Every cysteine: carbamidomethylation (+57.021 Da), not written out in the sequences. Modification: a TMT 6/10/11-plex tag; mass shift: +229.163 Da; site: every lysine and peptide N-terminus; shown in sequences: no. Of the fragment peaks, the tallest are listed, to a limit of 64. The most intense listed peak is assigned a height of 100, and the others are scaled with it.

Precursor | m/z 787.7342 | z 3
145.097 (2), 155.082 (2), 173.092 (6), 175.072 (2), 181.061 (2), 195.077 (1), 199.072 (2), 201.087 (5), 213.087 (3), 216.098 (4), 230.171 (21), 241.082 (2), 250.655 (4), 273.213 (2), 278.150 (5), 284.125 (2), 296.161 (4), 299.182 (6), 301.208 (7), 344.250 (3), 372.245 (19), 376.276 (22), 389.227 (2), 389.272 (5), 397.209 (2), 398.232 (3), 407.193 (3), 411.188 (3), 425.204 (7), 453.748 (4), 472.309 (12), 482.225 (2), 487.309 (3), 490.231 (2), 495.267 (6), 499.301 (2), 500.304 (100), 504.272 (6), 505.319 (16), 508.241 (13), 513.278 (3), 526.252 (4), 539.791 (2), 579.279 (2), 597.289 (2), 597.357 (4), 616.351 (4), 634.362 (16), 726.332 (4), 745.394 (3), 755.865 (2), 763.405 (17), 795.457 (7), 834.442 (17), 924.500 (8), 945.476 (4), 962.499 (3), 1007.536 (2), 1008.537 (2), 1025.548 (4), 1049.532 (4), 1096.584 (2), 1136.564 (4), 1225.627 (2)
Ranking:
- AAQPPTETAESSQAEEEK: firm
Formula: C93[13C]8H163N23[15N]2O39; Calculated mass: 2360.1749 Da; Precursor error: +2.5 ppm; Intensity explained: 80%; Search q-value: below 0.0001; From protein: Neuromodulin (Gap43, P06837); Position in protein: 182-199; Taxon: Mus musculus; Measured neutral mass: 2360.181 Da; Order taken from the database: P5-T6
Explained peaks:
TA-CO internal 145.097
TA-H2O internal 155.082
TA internal 173.092
SS internal 175.072
AE internal 201.087
SQ internal 216.098
cleaved tag 230.171
a1 273.213
PPT-H2O internal 278.150
PPT internal 296.161
b1 301.208
a2 344.250
b2 372.245
y1 376.276
PPTE internal 425.204
a3 472.309
y2-H2O 487.309
b3 500.304
y2 505.319
PPTET internal 526.252
PPTETA internal 597.289
b4 597.357
y3-H2O 616.351
y3 634.362
y4-H2O 745.394
y4 763.405
b6 795.457
y5 834.442
b7 924.500
y6-NH3 945.476
y6 962.499
b8-H2O 1007.536
b8-H2O isotope 1008.537
b8 1025.548
y7 1049.532
b9 1096.584
y8 1136.564
b10 1225.627

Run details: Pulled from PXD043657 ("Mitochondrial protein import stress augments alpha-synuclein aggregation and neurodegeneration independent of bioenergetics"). The sample material stems from Mus musculus. The sample: material: spinal cord, Triton X-100 insoluble fraction; extract: 0.5% Triton X-100 insoluble fraction. Cleavage enzyme: trypsin. The measurements were made on Orbitrap Fusion Lumos.